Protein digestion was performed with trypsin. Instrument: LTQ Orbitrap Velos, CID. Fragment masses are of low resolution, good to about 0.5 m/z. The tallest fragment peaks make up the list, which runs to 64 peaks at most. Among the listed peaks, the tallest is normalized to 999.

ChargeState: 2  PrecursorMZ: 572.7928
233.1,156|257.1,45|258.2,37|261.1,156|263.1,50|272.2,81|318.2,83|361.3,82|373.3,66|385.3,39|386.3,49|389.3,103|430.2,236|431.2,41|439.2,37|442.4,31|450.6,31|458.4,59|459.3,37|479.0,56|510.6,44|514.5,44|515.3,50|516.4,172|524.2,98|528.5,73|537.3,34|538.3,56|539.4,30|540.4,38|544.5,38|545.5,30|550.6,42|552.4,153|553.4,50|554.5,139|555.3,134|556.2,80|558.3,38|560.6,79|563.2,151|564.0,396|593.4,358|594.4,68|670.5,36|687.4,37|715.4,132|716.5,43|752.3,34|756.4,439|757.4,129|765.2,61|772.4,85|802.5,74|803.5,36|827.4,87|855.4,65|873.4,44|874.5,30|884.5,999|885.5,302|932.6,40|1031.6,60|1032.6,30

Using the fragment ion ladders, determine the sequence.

Precursor at m/z 572.7928 and 2+, hence neutral mass 1143.571 Da.

Starting from water plus a proton (19.018), the y series reads from the C-terminus:
y2 272.2: +253.2 = a gap that fits P + R (order open)
y3 373.3: +101.1 = T
y4 430.2: +56.9 = G
y5 593.4: +163.2 = Y
y6 756.4: +163.0 = Y
y7 827.4: +71.0 = A
y8 884.5: +57.1 = G
y9 1031.6: +147.1 = F
Spacing between the final y ion and MH+: 113.0 = L/I

b series, read from the N-terminus, beginning at a proton (1.007):
b2 261.1: +260.1 = a gap that fits E + M, or F + L/I, or L/I + M(+15.99), or P + Y (order open)
b3 318.2: +57.1 = G
b4 389.3: +71.1 = A
b5 552.4: +163.1 = Y
b6 715.4: +163.0 = Y
b7 772.4: +57.0 = G
b8 873.4: +101.0 = T
Last b ion to whole peptide (MH+, less water): 253.2 = a gap that fits P + R (order open)

The steps fix LFGAYYGT[253.2], where a mass stands for residues that they leave open. L = Leu or Ile.

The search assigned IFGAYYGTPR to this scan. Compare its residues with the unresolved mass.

253.2: PR, 253.154 by calculation
Whole peptide: calculated 1143.571 Da, measured 1143.571.

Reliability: confident
Peak assignments:
884.5  y8
756.4  y6
564.0  p-H2O^2
593.4  y5
885.5  y8 13C
430.2  y4
516.4  y9^2
261.1  b2
233.1  a2
552.4  b5
715.4  b6
757.4  y6 13C
389.3  b4
827.4  y7
772.4  b7
318.2  b3
361.3  a4
272.2  y2
594.4  y5 13C
373.3  y3
855.4  b8-H2O
1031.6  y9
553.4  b5 13C
873.4  b8
716.5  b6 13C
431.2  y4 13C
687.4  a6
1032.6  y9 13C
874.5  b8 13C